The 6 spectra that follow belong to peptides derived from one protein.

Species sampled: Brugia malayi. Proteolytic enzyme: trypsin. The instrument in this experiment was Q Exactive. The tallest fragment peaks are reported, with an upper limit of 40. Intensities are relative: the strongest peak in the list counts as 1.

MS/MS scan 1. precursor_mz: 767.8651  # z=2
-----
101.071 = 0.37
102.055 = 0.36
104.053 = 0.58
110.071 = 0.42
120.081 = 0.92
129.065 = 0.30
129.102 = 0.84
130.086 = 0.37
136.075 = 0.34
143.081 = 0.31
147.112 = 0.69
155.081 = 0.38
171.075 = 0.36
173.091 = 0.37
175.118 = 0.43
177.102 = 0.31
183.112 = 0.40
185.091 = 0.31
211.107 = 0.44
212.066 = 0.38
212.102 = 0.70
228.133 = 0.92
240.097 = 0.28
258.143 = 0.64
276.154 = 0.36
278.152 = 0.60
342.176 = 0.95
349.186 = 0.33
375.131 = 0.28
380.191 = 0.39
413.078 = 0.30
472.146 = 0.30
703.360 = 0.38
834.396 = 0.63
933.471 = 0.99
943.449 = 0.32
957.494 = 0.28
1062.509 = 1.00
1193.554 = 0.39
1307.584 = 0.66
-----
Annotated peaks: [(147.112, "y(1)"), (276.154, "y(2)"), (703.360, "y(6)"), (834.396, "y(7)"), (933.471, "y(8)"), (1062.509, "y(9)"), (1193.554, "y(10)"), (1307.584, "y(11)"), (228.133, "b(2)"), (342.176, "b(3)"), (129.102, "y(1)-H2O"), (130.086, "y(1)-NH3"), (258.143, "y(2)-H2O"), (211.107, "b(2)-NH3"), (375.131, "int. NME"), (101.071, "immonium Q"), (102.055, "immonium E"), (104.053, "immonium M")]
Rank 1: LNNMEVMEQAVEK
Probability correct: 0.99

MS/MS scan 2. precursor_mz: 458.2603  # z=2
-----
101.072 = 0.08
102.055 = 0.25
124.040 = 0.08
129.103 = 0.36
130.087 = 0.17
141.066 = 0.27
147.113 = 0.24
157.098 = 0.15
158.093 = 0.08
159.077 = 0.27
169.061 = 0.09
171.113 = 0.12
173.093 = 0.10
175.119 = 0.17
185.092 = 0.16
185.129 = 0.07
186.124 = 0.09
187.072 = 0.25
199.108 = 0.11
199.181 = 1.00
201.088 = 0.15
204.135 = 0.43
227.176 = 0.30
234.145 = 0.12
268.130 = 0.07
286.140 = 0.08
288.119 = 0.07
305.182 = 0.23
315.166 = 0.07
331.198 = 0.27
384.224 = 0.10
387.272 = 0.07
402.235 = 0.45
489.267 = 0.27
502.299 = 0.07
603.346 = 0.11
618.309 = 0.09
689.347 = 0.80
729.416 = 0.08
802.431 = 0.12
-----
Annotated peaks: [(147.113, "y(1)"), (204.135, "y(2)"), (305.182, "y(3)"), (402.235, "y(4)"), (489.267, "y(5)"), (618.309, "y(6)"), (689.347, "y(7)"), (802.431, "y(8)"), (227.176, "b(2)"), (129.103, "y(1)-H2O"), (130.087, "y(1)-NH3"), (186.124, "y(2)-H2O"), (384.224, "y(4)-H2O"), (199.181, "a(2)"), (141.066, "int. TG-H2O"), (157.098, "int. SP-CO"), (159.077, "int. TG"), (171.113, "int. PT-CO"), (173.093, "int. AE-CO"), (185.092, "int. SP"), (185.129, "int. IA"), (199.108, "int. PT"), (201.088, "int. AE"), (268.130, "int. SPT-H2O"), (286.140, "int. SPT"), (288.119, "int. AES"), (102.055, "immonium E")]
Rank 1: IIAESPTGK
Probability correct: 0.99

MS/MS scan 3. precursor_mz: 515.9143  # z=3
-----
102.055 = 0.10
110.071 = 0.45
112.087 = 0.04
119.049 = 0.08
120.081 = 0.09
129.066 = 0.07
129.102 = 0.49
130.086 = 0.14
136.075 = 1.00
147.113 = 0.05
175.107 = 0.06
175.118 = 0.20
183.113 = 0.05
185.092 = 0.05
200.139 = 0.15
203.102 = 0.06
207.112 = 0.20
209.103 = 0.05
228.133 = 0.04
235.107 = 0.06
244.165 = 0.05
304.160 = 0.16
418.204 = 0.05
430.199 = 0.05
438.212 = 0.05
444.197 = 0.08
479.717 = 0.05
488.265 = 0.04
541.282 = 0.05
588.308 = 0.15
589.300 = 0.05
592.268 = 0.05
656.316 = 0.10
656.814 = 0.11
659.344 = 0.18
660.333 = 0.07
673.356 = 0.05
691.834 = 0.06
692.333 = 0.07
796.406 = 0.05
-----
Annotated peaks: [(175.118, "y(1)"), (304.160, "y(2)"), (418.204, "y(3)"), (588.308, "y(5)"), (659.344, "y(6)"), (796.406, "y(7)"), (592.268, "y(10) 2+"), (656.316, "y(11) 2+"), (691.834, "y(12) 2+"), (235.107, "b(2)"), (444.197, "b(7) 2+"), (479.717, "b(8) 2+"), (207.112, "a(2)"), (200.139, "int. AK"), (209.103, "int. HA"), (102.055, "immonium E"), (110.071, "immonium H"), (112.087, "immonium R-NH3"), (136.075, "immonium Y"), (656.814, "y(11) 2+ iso1"), (692.333, "y(12) 2+ iso1")]
Rank 1: YAKEEEHAAVNER
Probability correct: 0.99

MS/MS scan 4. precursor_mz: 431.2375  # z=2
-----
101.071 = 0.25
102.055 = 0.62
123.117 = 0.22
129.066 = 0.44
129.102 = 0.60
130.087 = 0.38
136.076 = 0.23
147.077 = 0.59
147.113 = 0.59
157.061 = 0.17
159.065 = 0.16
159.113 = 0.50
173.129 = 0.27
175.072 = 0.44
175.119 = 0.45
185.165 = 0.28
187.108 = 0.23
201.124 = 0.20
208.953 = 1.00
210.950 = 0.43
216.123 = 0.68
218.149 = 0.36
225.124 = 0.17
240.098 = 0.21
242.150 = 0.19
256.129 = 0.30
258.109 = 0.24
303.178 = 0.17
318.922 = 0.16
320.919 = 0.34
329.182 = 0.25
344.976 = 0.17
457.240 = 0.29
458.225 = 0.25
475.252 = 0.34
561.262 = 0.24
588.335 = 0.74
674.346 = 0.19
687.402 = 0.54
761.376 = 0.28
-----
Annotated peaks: [(147.113, "y(1)"), (218.149, "y(2)"), (475.252, "y(4)"), (588.335, "y(5)"), (687.402, "y(6)"), (175.072, "b(2)"), (129.102, "y(1)-H2O"), (130.087, "y(1)-NH3"), (201.124, "y(2)-NH3"), (329.182, "y(3)-H2O"), (457.240, "y(4)-H2O"), (458.225, "y(4)-NH3"), (157.061, "b(2)-H2O"), (256.129, "b(3)-H2O"), (147.077, "a(2)"), (101.071, "immonium Q"), (102.055, "immonium E")]
Rank 1: SSVIQEAK
Probability correct: 0.99

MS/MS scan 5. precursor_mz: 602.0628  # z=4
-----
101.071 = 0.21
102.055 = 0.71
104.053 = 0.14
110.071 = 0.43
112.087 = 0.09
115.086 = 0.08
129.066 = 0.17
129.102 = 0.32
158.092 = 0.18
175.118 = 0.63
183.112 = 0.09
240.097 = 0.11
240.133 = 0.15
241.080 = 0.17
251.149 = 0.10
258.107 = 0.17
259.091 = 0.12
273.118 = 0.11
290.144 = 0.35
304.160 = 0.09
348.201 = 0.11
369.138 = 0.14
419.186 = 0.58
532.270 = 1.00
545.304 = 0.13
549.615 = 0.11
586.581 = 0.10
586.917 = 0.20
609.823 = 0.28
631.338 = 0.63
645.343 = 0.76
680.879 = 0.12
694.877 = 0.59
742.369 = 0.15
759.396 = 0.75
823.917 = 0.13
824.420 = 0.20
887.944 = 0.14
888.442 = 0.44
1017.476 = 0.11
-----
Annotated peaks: [(175.118, "y(1)"), (290.144, "y(2)"), (419.186, "y(3)"), (532.270, "y(4)"), (631.338, "y(5)"), (759.396, "y(6)"), (888.442, "y(7)"), (1017.476, "y(8)"), (545.304, "b(10) 2+"), (609.823, "b(11) 2+"), (645.343, "b(12) 2+"), (694.877, "b(13) 2+"), (823.917, "b(15) 2+"), (549.615, "b(15) 3+"), (887.944, "b(16) 2+"), (158.092, "y(1)-NH3"), (273.118, "y(2)-NH3"), (742.369, "y(6)-NH3"), (240.133, "b(2)-H2O"), (129.066, "int. AG"), (240.097, "int. EQ-H2O"), (241.080, "int. EE-H2O"), (251.149, "int. IH"), (258.107, "int. EQ"), (259.091, "int. EE"), (348.201, "int. PIH"), (101.071, "immonium Q"), (102.055, "immonium E"), (110.071, "immonium H"), (112.087, "immonium R-NH3"), (824.420, "b(15) 2+ iso1")]
Rank 1: KEKPIHLAGDEAVEEQVIEDR
Probability correct: 0.99

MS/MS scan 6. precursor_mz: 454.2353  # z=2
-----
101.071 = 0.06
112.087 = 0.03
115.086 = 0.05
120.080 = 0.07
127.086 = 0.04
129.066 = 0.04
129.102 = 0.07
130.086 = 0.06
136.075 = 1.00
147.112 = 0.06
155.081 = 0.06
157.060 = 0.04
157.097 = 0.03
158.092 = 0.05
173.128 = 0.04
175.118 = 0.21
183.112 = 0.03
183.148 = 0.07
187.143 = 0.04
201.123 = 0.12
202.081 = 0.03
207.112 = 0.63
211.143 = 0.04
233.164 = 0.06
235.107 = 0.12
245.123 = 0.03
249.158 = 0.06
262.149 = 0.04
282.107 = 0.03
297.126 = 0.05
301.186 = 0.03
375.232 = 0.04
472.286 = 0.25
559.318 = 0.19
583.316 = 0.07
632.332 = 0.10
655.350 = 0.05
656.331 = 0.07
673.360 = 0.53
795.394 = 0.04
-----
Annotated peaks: [(175.118, "y(1)"), (262.149, "y(2)"), (375.232, "y(3)"), (472.286, "y(4)"), (559.318, "y(5)"), (673.360, "y(6)"), (235.107, "b(2)"), (158.092, "y(1)-NH3"), (245.123, "y(2)-NH3"), (655.350, "y(6)-H2O"), (656.331, "y(6)-NH3"), (207.112, "a(2)"), (173.128, "int. LS-CO"), (183.112, "int. LS-H2O"), (183.148, "int. PL-CO"), (201.123, "int. LS"), (202.081, "int. NS"), (211.143, "int. PL"), (112.087, "immonium R-NH3"), (136.075, "immonium Y")]
Rank 1: AYNSPLSR
Probability correct: 0.99

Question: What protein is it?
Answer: Bm5950, isoform a (Bm5950, A0A0J9XPZ5).

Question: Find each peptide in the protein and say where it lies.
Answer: LNNMEVMEQAVEK (85-97), KEKPIHLAGDEAVEEQVIEDR (116-136), SSVIQEAK (508-515), IIAESPTGK (640-648), YAKEEEHAAVNER (676-688), AYNSPLSR (959-966).

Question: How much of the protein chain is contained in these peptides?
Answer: 72 of its 1018 residues (7%).